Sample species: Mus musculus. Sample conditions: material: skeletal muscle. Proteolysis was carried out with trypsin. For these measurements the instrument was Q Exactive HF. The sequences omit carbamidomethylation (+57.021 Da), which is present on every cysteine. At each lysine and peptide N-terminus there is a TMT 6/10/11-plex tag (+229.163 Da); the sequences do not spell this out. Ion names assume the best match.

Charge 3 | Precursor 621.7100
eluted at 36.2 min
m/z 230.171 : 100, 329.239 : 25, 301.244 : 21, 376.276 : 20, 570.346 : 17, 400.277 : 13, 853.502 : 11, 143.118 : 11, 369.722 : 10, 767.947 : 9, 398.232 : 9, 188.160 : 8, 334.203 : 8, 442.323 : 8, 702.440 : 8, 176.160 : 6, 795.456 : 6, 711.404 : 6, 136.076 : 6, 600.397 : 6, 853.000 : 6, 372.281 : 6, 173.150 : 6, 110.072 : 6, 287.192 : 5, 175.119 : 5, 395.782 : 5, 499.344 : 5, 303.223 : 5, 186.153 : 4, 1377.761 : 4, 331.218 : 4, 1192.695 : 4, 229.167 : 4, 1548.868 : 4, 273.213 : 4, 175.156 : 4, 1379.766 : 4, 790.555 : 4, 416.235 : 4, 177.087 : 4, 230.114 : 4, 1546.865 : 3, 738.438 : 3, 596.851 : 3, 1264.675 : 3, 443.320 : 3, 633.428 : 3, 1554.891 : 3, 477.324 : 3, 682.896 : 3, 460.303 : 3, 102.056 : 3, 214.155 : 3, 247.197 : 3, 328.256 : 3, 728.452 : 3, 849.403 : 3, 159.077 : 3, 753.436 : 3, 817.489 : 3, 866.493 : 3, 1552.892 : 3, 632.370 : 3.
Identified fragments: 376.276 = y1 +K, 790.555 = y3 +GK, 395.782 = y3²⁺, 460.303 = y4²⁺ +E, 1192.695 = y7 +GSE, 596.851 = y7²⁺, 632.370 = y8²⁺ +A, 682.896 = y9²⁺ +T, 711.404 = y10²⁺ +G, 767.947 = y11²⁺ +L, 329.239 = b1 +V, 442.323 = b2 +L, 499.344 = b3 +G, 600.397 = b4 +T, 728.452 = b6 +AG, 301.244 = a1, 230.114 = internal GTA, 102.056 = imm(E), 230.171 = intact tag
Interpretation: VLGTAGSEEGKK - high, 99%
Chemical formula: C73[13C]12H146N17[15N]3O25; Calculated mass: 1862.1082 Da; Precursor error: +0.0 ppm; Share of listed intensity explained: 49%; Cleavages seen: 9 of 11; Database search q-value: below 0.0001; From protein: Quinone oxidoreductase (Cryz, P47199); Location: 176-187; Protein's organism: Mus musculus; Precursor neutral mass: 1862.108 Da